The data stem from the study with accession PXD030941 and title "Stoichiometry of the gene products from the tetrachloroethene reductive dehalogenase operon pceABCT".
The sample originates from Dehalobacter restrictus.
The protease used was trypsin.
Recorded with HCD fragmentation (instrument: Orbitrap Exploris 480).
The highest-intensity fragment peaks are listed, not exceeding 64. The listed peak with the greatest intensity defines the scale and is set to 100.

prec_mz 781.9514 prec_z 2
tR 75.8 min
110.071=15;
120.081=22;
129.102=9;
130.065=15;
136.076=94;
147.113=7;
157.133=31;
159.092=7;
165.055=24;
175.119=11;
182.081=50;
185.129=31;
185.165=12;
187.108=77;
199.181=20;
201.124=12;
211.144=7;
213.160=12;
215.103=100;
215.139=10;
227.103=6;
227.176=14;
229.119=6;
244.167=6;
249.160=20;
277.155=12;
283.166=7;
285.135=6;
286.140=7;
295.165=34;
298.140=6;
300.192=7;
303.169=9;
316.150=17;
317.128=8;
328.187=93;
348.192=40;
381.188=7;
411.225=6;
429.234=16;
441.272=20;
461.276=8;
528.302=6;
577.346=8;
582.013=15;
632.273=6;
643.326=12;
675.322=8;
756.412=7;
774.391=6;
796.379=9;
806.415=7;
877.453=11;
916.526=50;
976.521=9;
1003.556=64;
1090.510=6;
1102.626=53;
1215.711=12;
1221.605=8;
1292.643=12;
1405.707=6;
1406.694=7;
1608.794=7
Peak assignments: [(175.119, "y1"), (577.346, "y5"), (916.526, "y8"), (1003.556, "y9"), (1102.626, "y10"), (1215.711, "y11"), (185.129, "b2"), (348.192, "b3"), (461.276, "b4"), (157.133, "a2"), (300.192, "internal IVS"), (411.225, "internal PLEA"), (120.081, "immonium F"), (136.076, "immonium Y")]
Top candidate: ALYIVSPLEAAFLR - 99%
Calculated mass: 1561.8868 Da
Bond coverage: 7 of 13
Protein match: Nuclease SbcCD subunit C (GQ588_04975, A0A857DGW1)
Order not shown by the fragments: A1-L2, P7-E9, A10-L13